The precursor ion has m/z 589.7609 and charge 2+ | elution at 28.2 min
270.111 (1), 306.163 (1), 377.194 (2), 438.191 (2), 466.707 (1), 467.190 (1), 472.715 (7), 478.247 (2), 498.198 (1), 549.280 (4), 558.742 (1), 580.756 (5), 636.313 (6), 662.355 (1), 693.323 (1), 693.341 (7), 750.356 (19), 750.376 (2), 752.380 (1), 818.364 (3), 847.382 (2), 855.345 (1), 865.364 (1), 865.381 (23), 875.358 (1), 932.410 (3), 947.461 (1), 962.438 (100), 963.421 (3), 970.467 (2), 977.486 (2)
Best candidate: DTPN[Deamidated]GGSATAMR
Reliability: 0.99
Modifications: deamidation on N4
Formula: C45H75N15O20S
Share of listed intensity explained: 87%
Cleavages seen: 9 of 11
Observed mass: 1177.507 Da
Identified fragments:
306.163 y2
377.194 y3
478.247 y4
549.280 y5
636.313 y6
693.341 y7
750.356 y8
865.381 y9
962.438 y10
847.382 y9-H2O
472.715 y10-H2O²⁺
855.345 b10-H2O
580.756 precursor-H2O²⁺
270.111 int. PN[Deamidated]G

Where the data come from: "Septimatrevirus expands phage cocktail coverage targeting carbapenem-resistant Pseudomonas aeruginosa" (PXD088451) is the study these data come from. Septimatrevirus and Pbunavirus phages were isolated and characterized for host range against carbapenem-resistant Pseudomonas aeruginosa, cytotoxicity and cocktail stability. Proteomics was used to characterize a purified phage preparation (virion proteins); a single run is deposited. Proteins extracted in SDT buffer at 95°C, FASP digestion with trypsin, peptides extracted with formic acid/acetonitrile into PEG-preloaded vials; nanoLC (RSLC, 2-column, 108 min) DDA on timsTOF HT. Cleavage enzyme: trypsin. The experiment used timsTOF HT as its mass spectrometer.